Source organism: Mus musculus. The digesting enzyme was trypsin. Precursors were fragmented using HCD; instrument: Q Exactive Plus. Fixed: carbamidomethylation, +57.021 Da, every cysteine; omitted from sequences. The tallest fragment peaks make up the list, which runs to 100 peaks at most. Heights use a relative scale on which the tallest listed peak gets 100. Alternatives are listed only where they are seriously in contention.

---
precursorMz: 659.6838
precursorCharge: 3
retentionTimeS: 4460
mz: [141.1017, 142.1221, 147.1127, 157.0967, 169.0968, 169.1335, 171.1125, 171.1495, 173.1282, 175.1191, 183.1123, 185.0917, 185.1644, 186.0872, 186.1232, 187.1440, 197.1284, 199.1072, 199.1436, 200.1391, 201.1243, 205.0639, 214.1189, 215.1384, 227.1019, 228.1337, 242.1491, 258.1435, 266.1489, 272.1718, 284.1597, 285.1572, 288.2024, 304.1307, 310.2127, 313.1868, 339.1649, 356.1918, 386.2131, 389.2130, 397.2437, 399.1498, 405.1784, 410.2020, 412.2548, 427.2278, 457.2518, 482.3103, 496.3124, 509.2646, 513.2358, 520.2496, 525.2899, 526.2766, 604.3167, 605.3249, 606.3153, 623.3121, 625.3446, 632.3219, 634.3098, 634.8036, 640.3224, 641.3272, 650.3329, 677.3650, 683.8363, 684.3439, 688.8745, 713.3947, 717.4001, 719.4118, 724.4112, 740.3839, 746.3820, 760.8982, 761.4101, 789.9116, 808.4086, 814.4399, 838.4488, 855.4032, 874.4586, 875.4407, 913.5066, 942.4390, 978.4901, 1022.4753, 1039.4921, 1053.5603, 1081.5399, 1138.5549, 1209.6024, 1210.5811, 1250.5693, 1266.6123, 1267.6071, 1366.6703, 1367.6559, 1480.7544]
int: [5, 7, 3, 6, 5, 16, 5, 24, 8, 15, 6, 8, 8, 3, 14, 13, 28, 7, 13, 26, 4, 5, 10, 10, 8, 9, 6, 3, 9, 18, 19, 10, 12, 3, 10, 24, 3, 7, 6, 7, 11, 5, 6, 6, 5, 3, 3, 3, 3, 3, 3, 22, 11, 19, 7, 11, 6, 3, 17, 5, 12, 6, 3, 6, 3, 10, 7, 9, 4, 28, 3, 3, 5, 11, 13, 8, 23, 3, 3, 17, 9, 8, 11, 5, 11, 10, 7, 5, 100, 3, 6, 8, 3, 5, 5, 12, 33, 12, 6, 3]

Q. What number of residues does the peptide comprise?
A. Residue count: 18.

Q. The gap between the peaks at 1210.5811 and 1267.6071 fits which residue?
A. Delta = 57.0260; match: glycine (G) (residue mass 57.0215).

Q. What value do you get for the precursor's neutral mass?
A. Neutral mass: 1976.030 Da; formula: (m/z − 1.00728) × 3.

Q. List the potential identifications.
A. ITSPVLVGEENNVVHNQK
Estimated probability: 0.99

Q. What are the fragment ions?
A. 147.1127 = y(1), 187.1440 = a(2), 197.1284 = b(2)-H2O, 215.1384 = b(2), 258.1435 = y(2)-NH3, 284.1597 = b(3)-H2O, 310.2127 = int(PVL), 313.1868 = int(NVV), 389.2130 = y(3), 397.2437 = int(SPVL), 427.2278 = int(NNVV), 526.2766 = y(4), 625.3446 = y(5), 634.3098 = y(11) 2+, 683.8363 = y(12) 2+, 684.3439 = y(12) 2+ M+1, 724.4112 = y(6), 740.3839 = y(13) 2+, 789.9116 = y(14) 2+, 838.4488 = y(7), 1081.5399 = y(9), 1210.5811 = y(10), 1250.5693 = y(11)-NH3, 1267.6071 = y(11), 1366.6703 = y(12)

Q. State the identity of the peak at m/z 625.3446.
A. m/z: 625.3446 | Ion: y(5) | Description: the last 5 residues (VHNQK), charge 1+

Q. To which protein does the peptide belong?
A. Rho guanine nucleotide exchange factor 12 (Arhgef12, Q8R4H2), residues 188 to 205.

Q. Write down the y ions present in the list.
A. y1, y3, y4, y5, y6, y7, y9, y10, y11, y12, y13 and y14.